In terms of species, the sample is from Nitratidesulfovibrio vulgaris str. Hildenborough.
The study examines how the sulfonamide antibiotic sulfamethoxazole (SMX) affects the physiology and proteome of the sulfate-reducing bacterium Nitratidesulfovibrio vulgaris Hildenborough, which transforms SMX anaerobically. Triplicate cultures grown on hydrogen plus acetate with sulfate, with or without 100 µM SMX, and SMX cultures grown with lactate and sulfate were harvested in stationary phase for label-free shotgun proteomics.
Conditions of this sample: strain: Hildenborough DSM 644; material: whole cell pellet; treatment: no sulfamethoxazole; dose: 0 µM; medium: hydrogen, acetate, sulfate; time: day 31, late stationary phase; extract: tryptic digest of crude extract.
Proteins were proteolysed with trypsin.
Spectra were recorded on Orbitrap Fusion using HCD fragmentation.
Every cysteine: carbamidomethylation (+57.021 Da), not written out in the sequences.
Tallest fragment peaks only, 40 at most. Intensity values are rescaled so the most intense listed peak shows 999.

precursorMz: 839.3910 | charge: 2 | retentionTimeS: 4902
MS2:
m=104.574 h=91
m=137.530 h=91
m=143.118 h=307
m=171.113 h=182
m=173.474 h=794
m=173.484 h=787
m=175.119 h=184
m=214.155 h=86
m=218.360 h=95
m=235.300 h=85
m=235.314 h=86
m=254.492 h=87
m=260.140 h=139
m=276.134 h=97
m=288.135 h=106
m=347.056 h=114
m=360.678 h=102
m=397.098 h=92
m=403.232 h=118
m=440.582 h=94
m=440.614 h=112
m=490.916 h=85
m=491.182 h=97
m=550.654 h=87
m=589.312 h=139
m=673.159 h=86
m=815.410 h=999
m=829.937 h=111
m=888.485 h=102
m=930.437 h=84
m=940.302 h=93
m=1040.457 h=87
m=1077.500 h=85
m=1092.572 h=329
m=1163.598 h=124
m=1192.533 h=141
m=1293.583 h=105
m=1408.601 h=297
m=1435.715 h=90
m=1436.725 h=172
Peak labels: 815.410 [y_6] | 143.118 [a_2] | 1408.601 [y_11] | 175.119 [y_1] | 171.113 [b_2] | 1192.533 [y_9] | 589.312 [y_4] | 403.232 [y_3] | 1293.583 [y_10] | 1077.500 [y_8] | 930.437 [y_7]
Matches: {"GIVDTDFDPEWVER": "99%"}
Modified residues: none; Calculated monoisotopic mass: 1676.7682 Da; Mass error: -0.5 ppm; Explained intensity: 37%; Bond coverage: 10 of 13; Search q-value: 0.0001; Taxon: Nitratidesulfovibrio vulgaris